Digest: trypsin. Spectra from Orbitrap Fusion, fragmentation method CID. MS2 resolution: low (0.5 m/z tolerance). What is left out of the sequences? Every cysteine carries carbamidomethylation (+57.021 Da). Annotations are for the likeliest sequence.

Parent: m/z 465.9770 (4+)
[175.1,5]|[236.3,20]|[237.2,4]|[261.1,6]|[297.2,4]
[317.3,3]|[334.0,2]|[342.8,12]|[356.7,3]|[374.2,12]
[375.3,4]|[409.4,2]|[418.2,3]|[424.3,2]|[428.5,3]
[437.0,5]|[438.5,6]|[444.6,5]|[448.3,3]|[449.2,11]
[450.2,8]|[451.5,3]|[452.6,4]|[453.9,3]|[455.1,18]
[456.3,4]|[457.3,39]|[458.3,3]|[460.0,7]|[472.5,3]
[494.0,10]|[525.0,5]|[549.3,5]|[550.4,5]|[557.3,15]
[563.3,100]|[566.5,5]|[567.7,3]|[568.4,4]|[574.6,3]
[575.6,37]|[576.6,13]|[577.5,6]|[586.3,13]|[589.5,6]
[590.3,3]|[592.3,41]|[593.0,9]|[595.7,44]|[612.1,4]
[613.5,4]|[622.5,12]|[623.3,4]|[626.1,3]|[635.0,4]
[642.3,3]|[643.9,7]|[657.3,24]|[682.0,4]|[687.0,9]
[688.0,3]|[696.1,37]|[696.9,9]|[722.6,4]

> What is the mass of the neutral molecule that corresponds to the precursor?
That works out to 1859.879 Da: (m/z − 1.00728) × 4.

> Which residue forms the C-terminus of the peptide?
Lysine, symbol K.

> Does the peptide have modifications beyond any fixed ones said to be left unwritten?
Nope.

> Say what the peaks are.
317.3 y(3)
374.2 y(4)
236.3 y(5)(2+)
494.0 y(10)(2+)
575.6 y(11)(2+)
563.3 y(15)(3+)
592.3 y(16)(3+)
175.1 b(2)
418.2 b(4)
549.3 b(5)
622.5 b(11)(2+)
696.1 b(12)(2+)
687.0 b(12)-H2O(2+)
657.3 y(12)(2+) or y(7)-H2O
375.3 y(4) iso1

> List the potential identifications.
{"SSDKMYYSHSGFPGGIK": 0.99}

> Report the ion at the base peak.
m/z 563.3 represents y(15)(3+), namely the last 15 residues (DKMYYSHSGFPGGIK), charge 3+.

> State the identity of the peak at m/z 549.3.
Ion: b(5). m/z: 549.3. Corresponds to the first 5 residues (SSDKM), charge 1+.

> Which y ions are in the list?
y3, y4, y5, y10, y11, y15 and y16.